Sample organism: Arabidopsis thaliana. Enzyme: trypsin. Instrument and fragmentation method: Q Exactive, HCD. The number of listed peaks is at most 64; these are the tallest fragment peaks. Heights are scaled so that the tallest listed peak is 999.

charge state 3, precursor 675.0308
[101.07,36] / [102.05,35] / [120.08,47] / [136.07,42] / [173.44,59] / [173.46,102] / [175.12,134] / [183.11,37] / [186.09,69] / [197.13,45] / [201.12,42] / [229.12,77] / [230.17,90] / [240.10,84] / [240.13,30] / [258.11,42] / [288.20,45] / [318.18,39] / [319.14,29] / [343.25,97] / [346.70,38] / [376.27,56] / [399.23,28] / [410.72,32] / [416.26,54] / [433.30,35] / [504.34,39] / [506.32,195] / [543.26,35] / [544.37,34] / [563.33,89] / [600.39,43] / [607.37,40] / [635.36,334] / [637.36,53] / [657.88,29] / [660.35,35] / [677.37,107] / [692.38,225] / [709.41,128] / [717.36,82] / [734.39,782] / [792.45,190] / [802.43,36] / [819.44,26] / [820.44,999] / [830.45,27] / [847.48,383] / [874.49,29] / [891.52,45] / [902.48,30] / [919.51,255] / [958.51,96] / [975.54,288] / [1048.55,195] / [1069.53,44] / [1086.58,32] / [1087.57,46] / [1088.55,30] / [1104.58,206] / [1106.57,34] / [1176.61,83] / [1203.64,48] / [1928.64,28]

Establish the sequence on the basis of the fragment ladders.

The neutral mass calculated from the precursor m/z 675.0308 and charge 3+ is 2022.071 Da.

With water plus a proton (19.018) as the starting point, the y ladder from the C-terminus reads:
y1 175.12: +156.10 = R
y2 288.20: +113.08 = L/I
y3 416.26: +128.06 = Q
y4 563.33: +147.07 = F
y5 677.37: +114.04 = N
y6 734.39: +57.02 = G
y7 847.48: +113.09 = L/I
y8 975.54: +128.06 = Q
y9 1104.58: +129.04 = E
y10 1203.64: +99.06 = V
Remainder from the last y ion to MH+: 819.44 = a gap (residues unknown)

From the N-terminus, the b series, with one proton (1.007) as its origin:
b1 343.25: +342.24 = L/I with the terminal +229.16
b2 506.32: +163.07 = Y
b3 635.36: +129.04 = E
b4 692.38: +57.02 = G
b5 820.44: +128.06 = Q
b6 919.51: +99.07 = V
b7 1048.55: +129.04 = E
b8 1176.61: +128.06 = Q

Peptide matched to the spectrum: [TMT6plex]-LYEGQVEQLGNFQLR, computed mass 2022.074 Da. The ladders do not distinguish L from I.

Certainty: 99%
Annotation: Q immonium at 101.07, E immonium at 102.05, F immonium at 120.08, Y immonium at 136.07, y1 at 175.12, internal GQ at 186.09, internal VE-CO at 201.12, internal VE at 229.12, tag ion at 230.17, internal EQ-H2O at 240.10, internal EQ at 258.11, y2 at 288.20, internal GNF at 319.14, b1 at 343.25, y3-NH3 at 399.23, y3 at 416.26, b2 at 506.32, y4 at 563.33, a3 at 607.37, b3 at 635.36, y5-NH3 at 660.35, y5 at 677.37, b4 at 692.38, y6-NH3 at 717.36, y6 at 734.39, a5 at 792.45, b5-H2O at 802.43, b5 at 820.44, y7-NH3 at 830.45, y7 at 847.48, a6 at 891.52, b6-NH3 at 902.48, b6 at 919.51, y8-NH3 at 958.51, y8 at 975.54, b7 at 1048.55, y9-H2O at 1086.58, y9 at 1104.58, b8 at 1176.61, y10 at 1203.64